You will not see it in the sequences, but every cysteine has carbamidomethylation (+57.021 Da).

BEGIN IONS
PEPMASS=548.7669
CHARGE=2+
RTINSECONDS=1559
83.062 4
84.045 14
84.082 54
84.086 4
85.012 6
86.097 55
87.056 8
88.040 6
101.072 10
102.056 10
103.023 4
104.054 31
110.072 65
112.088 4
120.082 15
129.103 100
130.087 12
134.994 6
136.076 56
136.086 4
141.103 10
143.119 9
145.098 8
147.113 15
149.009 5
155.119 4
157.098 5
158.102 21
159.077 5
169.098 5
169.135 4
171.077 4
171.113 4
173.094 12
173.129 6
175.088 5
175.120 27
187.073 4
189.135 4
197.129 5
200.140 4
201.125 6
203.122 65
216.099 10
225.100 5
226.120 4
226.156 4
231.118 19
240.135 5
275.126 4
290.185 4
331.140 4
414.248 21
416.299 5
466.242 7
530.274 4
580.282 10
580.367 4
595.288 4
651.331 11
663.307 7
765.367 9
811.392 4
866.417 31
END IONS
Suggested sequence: MVTNANGSFR
Chance of being right: 99%
Calculated mass: 1095.5131 Da; Precursor mass error: +5.6 ppm; Order not fixed by the main ion series: M1-V2, G7-F9
Peak labels:
m/z 87.06: imm N
m/z 104.05: imm M
m/z 112.09: imm R-NH3
m/z 120.08: imm F
m/z 175.12: y1
m/z 203.12: a2
m/z 231.12: b2
m/z 466.24: y4
m/z 580.28: y5
m/z 651.33: y6
m/z 765.37: y7
m/z 866.42: y8

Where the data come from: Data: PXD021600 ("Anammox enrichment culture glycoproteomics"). The study's record names Candidatus Kuenenia stuttgartensis and Candidatus Brocadia sapporoensis. Recorded for this sample: material: enrichment culture biomass. Digestion enzyme: trypsin. Fragmentation by HCD; spectra measured on Q Exactive.